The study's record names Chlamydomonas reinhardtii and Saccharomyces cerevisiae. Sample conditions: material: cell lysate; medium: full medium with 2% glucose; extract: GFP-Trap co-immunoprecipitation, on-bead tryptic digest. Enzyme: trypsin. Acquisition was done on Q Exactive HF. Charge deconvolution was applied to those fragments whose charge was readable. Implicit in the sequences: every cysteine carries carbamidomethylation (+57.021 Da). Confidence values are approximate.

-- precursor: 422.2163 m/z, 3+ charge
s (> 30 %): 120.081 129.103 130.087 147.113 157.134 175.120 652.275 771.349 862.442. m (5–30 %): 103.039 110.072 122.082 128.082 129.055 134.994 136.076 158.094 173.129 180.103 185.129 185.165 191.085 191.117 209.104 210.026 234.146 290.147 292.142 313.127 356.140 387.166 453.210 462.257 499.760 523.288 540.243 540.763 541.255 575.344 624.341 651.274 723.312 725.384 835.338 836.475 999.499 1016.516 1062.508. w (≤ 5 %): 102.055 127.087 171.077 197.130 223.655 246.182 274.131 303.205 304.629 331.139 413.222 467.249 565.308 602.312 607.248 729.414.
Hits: {"AIM(ox)AHTTGYGVK": "near certain"}
Chemical formula: C55H89N15O17S
Matched intensity: 43%
Bond coverage: 9 of 11
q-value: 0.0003
Species: Saccharomyces cerevisiae
Measured neutral mass: 1263.627 Da
Stretches of unproven order: A1-I2, G8-Y9
Annotation: 110.07 (Imm-H), 129.10 (y1-H2O), 130.09 (y1-NH3), 136.08 (Imm-Y), 147.11 (y1), 157.13 (a2), 185.13 (b2), 246.18 (y2), 303.21 (y3), 356.14 (internal M(ox)AH), 467.25 (y9++), 523.29 (y5), 540.76 (y10++), 624.34 (y6), 725.38 (y7), 862.44 (y8), 1016.52 (y10-CH4SO), 1062.51 (y10-H2O)